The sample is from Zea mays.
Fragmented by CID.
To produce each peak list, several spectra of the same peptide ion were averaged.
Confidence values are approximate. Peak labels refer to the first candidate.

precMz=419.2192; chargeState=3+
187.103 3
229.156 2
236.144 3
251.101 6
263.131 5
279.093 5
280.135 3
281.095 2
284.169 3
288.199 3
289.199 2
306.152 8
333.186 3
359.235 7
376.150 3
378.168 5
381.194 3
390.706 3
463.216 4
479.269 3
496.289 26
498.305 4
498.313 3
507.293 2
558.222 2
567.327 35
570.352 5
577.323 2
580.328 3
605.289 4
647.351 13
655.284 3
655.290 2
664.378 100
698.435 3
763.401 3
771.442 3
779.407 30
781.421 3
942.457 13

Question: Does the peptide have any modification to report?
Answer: Modifications to report: none.

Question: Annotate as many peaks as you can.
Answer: y2 +LR = 288.199, y3 +A = 359.235, y4 +H = 496.289, y5 +A = 567.327, y5 2+ = 284.169, y6 +P = 664.378, y7 +D = 779.407, y8 +Y = 942.457, y4-NH3 = 479.269, y6-NH3 = 647.351, y7-H2O 2+ = 381.194, y8-NH3 2+ = 463.216, a2 = 187.103, int. YD-CO = 251.101, int. VY = 263.131, int. YD = 279.093, int. AHA = 280.135, int. PAH = 306.152, int. YDP = 376.150

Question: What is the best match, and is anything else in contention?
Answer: DVVYDPAHALR, probability 99%

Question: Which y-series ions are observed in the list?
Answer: y2, y3, y4, y5, y6, y7 and y8.

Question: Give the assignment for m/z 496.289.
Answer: The signal at m/z 496.289 corresponds to y4, namely the last 4 residues (HALR), charge 1+.

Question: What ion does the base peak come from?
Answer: The identity of the m/z 664.378 peak is y6: the last 6 residues (PAHALR), charge 1+.